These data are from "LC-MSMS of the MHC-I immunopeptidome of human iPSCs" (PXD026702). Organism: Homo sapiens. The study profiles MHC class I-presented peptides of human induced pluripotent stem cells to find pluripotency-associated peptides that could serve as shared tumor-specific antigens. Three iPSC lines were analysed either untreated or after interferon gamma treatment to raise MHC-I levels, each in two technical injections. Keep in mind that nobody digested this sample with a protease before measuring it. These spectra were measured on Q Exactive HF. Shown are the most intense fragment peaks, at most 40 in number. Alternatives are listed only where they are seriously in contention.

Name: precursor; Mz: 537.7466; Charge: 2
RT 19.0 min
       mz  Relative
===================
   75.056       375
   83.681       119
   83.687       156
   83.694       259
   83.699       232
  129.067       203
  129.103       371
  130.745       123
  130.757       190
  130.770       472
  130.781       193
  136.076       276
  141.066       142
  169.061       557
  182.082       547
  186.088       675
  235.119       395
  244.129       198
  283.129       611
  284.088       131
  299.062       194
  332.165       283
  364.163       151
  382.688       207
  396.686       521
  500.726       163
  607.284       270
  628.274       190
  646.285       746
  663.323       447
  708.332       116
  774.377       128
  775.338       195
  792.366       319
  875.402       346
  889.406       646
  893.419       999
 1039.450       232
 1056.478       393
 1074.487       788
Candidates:
1) GQDKPHETY: 0.99
Modified residues: none
Chemical formula: C46H67N13O17
Calculated monoisotopic mass: 1073.4778 Da
Precursor error: +0.8 ppm
Share of listed intensity explained: 69%
Cleavages seen: 6 of 8
Observed mass: 1073.479 Da
What each peak is:
893.42  b8
1074.49  precursor
646.29  y5
186.09  b2
889.41  y7
283.13  y2
169.06  b2-NH3
182.08  y1
396.69  b7++
663.32  b6
235.12  internal PH
875.40  b8-H2O
792.37  b7
332.17  b6++
136.08  imm Y
244.13  internal DK
775.34  b7-NH3
628.27  y5-H2O
500.73  y8-NH3++
364.16  internal PHE
284.09  b3-NH3
774.38  y6